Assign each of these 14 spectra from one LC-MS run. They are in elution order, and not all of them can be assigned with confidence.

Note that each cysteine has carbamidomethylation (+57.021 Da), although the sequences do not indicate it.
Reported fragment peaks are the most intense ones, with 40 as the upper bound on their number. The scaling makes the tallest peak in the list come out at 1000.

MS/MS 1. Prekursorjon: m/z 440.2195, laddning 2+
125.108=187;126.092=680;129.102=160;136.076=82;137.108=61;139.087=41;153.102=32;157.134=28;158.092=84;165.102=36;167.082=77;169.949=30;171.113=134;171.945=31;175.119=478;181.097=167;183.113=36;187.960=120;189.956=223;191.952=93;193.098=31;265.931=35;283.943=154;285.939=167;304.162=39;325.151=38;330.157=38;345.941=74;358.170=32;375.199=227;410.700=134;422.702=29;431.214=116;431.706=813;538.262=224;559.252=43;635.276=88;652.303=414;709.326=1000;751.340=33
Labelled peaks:
  136.076 imm. Y
  158.092 y1-NH3
  171.113 b1
  175.119 y1
  304.162 y2
  325.151 b3-NH3
  358.170 y3-NH3
  375.199 y3
  431.214 prec-H2O++
  431.706 prec-NH3++
  538.262 y4
  559.252 b5-NH3
  635.276 y5-NH3
  652.303 y5
  709.326 y6
Suggested sequence: [Acetyl]-KGNYAER
Conf.: 0.90
Formula: C37H58N12O13
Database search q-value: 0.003
Neutral mass: 878.424 Da

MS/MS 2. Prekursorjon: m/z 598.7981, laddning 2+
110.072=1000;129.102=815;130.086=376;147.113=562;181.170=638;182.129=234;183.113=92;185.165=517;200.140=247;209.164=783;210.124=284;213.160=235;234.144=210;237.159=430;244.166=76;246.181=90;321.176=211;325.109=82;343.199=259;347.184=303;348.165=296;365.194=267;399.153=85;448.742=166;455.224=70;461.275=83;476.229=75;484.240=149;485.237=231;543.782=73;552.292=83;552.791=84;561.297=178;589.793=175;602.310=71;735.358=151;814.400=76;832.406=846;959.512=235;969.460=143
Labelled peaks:
  110.072 imm. H
  129.102 y1-H2O
  130.086 y1-NH3
  147.113 y1
  200.140 a2
  210.124 b2-H2O
  234.144 y2
  321.176 y3
  347.184 b3-H2O
  348.165 b3-NH3
  365.194 b3
  399.153 int PDT[Formyl]G
  476.229 y9-H2O++
  485.237 y9++
  589.793 prec-H2O++
  602.310 y6-H2O
  735.358 y7
  814.400 y8-H2O
  832.406 y8
  969.460 y9
Suggested sequence: QVHPDT[Formyl]GISSK
Conf.: 0.75
Alternatives: QVHPDTGIS[Formyl]SK (confidence 0.10)
These differ only in where the modification sits.
Neutral mass: 1195.582 Da

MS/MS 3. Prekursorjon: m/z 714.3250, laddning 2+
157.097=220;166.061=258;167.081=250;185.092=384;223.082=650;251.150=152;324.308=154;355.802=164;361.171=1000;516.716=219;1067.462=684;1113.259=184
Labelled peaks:
  157.097 int PS-CO
  166.061 b1
  167.081 int PS-H2O
  185.092 int PS
  223.082 b2
  361.171 y4
  1067.462 b10
Suggested sequence: [Formyl]-HGLSEKGDSQPSAS
Conf.: 0.35
Neutral mass: 1426.635 Da

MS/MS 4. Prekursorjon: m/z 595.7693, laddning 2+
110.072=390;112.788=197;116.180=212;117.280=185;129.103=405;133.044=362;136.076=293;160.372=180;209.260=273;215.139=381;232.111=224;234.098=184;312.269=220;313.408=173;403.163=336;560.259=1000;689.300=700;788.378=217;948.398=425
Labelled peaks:
  133.044 imm. C(cam)
  215.139 a2
  403.163 b3
  560.259 y4
  689.300 y5
  948.398 y7
Suggested sequence: LECVEPNCR[Methyl]
Conf.: 0.85
Formula: C47H79N15O17S2
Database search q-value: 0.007
Neutral mass: 1189.524 Da

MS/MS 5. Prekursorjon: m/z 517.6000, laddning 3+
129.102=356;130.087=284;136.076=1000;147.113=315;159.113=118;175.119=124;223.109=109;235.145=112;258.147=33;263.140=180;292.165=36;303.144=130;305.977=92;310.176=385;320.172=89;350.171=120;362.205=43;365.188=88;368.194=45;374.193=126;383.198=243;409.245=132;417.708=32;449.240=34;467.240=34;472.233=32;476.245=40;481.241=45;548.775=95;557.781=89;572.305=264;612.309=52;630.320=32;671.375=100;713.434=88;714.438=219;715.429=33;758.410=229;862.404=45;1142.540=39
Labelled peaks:
  129.102 y1-H2O
  130.087 y1-NH3
  136.076 imm. Y
  147.113 y1
  258.147 int KE
  263.140 b4-H2O++
  292.165 y2-H2O
  310.176 y2
  350.171 int YSV
  362.205 int VYV
  409.245 y3
  449.240 int SVYV
  481.241 b8-H2O++
  572.305 y4
  612.309 b5-H2O
  630.320 b5
  671.375 y5
  758.410 y6
  862.404 b7-H2O
  1142.540 b9
Suggested sequence: [Acetyl]-SRKESYSVYVYK
Conf.: 0.75
Neutral mass: 1549.778 Da

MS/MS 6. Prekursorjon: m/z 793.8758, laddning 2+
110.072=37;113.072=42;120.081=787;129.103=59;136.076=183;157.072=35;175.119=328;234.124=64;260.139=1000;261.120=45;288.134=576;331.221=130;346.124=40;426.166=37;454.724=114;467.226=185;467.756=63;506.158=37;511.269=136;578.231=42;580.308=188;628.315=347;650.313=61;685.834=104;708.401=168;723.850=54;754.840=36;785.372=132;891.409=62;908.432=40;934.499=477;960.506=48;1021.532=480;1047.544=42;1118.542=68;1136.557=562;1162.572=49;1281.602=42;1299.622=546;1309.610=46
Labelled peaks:
  113.072 a1
  120.081 imm. F
  136.076 imm. Y
  175.119 y1
  260.139 a2
  288.134 b2
  426.166 int FYD
  467.226 y3
  467.756 y7++
  511.269 y8++
  580.308 y4
  650.313 y10++
  708.401 y5
  723.850 y11++
  785.372 prec-NH3++
  934.499 y7
  1021.532 y8
  1118.542 y9-H2O
  1136.557 y9
  1281.602 y10-H2O
  1299.622 y10
Suggested sequence: [Delta:H(2)C(2)]-NFYDSPEKIYER
Conf.: 0.85
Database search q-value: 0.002
Protein: NADH dehydrogenase [ubiquinone] 1 beta subcomplex subunit 5, mitochondrial (NDUFB5, O43674)
Neutral mass: 1585.737 Da

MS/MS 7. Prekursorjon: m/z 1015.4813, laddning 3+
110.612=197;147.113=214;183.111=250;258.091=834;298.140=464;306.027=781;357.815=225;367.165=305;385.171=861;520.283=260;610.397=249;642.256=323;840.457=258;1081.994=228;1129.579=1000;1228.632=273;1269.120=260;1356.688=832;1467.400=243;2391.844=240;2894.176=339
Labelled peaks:
  147.113 y1
  183.111 b2
  258.091 int PC
  298.140 b3
  367.165 b4-H2O
  385.171 b4
  642.256 b6
  840.457 y8
  1129.579 y11
  1228.632 y12
  1356.688 y14
Suggested sequence: [Delta:H(2)C(2)]-VGDSPCLGAGGYADNDIGAVSTTGHGESILK
Conf.: 0.40
Neutral mass: 3043.422 Da

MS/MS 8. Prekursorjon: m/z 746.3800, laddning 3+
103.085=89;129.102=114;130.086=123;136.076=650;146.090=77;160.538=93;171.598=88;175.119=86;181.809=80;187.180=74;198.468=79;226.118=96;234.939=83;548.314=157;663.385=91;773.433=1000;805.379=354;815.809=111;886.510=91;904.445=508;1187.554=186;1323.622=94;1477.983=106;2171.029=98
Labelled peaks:
  136.076 imm. Y
  175.119 y1
  226.118 int PQ
  548.314 y4
  773.433 y6
  886.510 y7
  1187.554 b10
Suggested sequence: YPDIRIEGENYLPQPIYR via the M+1 peak
Conf.: 0.80
Alternatives: YPDIRIEGEN[Deamidated]YLPQPIYR (confidence 0.10)
Either deamidation, or the instrument picked a heavier isotope.
Protein: Thioredoxin reductase-like selenoprotein T (SELENOT, P62341)
Neutral mass: 2236.118 Da (M+1 peak)

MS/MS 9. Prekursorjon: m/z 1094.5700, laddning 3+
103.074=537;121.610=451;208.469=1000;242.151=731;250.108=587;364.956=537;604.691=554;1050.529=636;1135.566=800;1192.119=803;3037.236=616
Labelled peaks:
  242.151 b3
  1050.529 y18++
  1135.566 y20++
  1192.119 y21++
Suggested sequence: AGLQEGDQVLAVNDVDFQDIEHSKAVEILK via the M+1 peak
Conf.: 0.55
Neutral mass: 3280.688 Da (M+1 peak)

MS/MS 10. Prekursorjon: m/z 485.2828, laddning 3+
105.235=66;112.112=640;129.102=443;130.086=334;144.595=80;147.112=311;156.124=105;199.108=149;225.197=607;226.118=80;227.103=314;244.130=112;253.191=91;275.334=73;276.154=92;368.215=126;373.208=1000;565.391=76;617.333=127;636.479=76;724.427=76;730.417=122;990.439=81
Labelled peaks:
  112.112 a1
  129.102 y1-H2O
  130.086 y1-NH3
  147.112 y1
  199.108 int PE-CO
  225.197 a2
  227.103 int PE
  244.130 int DK
  253.191 b2
  276.154 y2
  368.215 b3
  373.208 y3
  617.333 y5
  724.427 b6
  730.417 y6
Suggested sequence: [Delta:H(2)C(2)]-LLDKVELMLPEK
Conf.: 0.85
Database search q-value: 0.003
Protein: Mitochondrial pyruvate carrier 2 (MPC2, O95563)
Neutral mass: 1452.827 Da

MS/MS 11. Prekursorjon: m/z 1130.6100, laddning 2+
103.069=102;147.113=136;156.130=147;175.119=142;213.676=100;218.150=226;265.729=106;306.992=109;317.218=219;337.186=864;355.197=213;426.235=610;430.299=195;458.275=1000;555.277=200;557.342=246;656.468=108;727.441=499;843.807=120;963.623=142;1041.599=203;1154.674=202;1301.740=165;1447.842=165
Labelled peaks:
  147.113 y1
  218.150 y2
  317.218 y3
  337.186 b3-H2O
  355.197 b3
  426.235 b4
  430.299 y4
  555.277 b5
  656.468 y6
  963.623 y9
Suggested sequence: [Delta:H(2)C(2)]-ISQAEEEDQQLLGHLLLVAK
Conf.: 0.90
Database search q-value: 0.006
Protein: Adenosine 5'-monophosphoramidase HINT2 (HINT2, Q9BX68)
Neutral mass: 2259.205 Da

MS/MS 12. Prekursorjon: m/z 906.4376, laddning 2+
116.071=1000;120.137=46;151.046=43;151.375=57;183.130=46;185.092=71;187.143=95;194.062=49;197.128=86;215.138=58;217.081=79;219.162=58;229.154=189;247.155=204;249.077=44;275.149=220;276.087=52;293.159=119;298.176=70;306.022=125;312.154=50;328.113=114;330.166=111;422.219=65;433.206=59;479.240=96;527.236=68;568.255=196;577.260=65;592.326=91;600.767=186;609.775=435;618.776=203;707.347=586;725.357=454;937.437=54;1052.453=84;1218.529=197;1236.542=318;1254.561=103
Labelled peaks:
  116.071 y1
  187.143 int TI-CO
  197.128 int TI-H2O
  215.138 int TI
  217.081 int DT
  229.154 y2
  275.149 b2-H2O
  293.159 b2
  312.154 int ITD-H2O
  328.113 int DPD
  330.166 int ITD
  422.219 b3-H2O
  433.206 int FGID
  479.240 b4-H2O
  568.255 b10-H2O++
  577.260 b10++
  592.326 b5-H2O
  618.776 b11-H2O++
  707.347 b6-H2O
  725.357 b6
  937.437 b8
  1052.453 b9
  1236.542 b11-H2O
  1254.561 b11
Suggested sequence: [Acetyl]-LHFGIDPDDTTITDLP
Conf.: 0.80
Neutral mass: 1810.861 Da

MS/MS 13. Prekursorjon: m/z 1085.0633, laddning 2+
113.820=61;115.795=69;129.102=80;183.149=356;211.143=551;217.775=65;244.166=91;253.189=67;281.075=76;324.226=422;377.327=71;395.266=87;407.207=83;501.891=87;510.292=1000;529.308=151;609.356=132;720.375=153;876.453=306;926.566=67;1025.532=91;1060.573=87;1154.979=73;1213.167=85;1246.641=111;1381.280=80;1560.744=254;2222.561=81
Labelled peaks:
  183.149 a2
  211.143 b2
  324.226 b3
  395.266 b4
  407.207 y3
  510.292 b5
  609.356 b6
  720.375 y6
  876.453 y8
  1060.573 y10
  1246.641 y12
  1560.744 y15
Suggested sequence: [Delta:H(2)C(2)]-ALLADVAENGEALGVLEATMR
Conf.: 0.90
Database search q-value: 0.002
Protein: Protein amnionless (AMN, Q9BXJ7)
Neutral mass: 2168.112 Da

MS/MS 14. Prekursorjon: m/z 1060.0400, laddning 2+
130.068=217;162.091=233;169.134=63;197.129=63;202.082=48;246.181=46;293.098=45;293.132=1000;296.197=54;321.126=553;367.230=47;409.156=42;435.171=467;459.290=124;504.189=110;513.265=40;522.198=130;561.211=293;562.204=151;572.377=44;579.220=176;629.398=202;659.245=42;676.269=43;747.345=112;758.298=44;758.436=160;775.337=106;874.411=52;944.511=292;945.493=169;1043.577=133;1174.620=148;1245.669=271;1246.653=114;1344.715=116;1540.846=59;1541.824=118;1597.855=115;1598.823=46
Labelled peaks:
  162.091 a1
  169.134 int PV-CO
  197.129 int PV
  202.082 int NS
  246.181 y2
  293.132 a2
  296.197 int PVV
  321.126 b2
  367.230 int PVVA
  435.171 b3
  459.290 y4
  504.189 b4-H2O
  522.198 b4
  561.211 b5-H2O
  562.204 b5-NH3
  572.377 y5
  579.220 b5
  629.398 y6
  659.245 b6-NH3
  676.269 b6
  747.345 a7
  758.298 b7-NH3
  758.436 y7
  775.337 b7
  874.411 b8
  944.511 y8
  1043.577 y9
  1174.620 y10
  1245.669 y11
  1344.715 y12
  1540.846 y14
  1597.855 y15
Suggested sequence: [Delta:H(2)C(2)]-YMNSGPVVAMVWEGLNVVK
Conf.: 0.90
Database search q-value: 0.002
Neutral mass: 2118.065 Da

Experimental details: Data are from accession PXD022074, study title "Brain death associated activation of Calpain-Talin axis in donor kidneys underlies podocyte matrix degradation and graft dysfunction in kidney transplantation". Sample source (organism): Homo sapiens. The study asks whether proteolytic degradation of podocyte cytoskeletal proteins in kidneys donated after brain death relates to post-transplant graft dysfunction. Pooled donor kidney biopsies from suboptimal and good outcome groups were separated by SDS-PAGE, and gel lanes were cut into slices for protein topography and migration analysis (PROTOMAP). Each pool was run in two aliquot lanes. Sample conditions: run type: fraction series; material: kidney cortex biopsy, pooled; fraction: gel slice 22. Proteolysis: trypsin. Recorded on Q Exactive HF.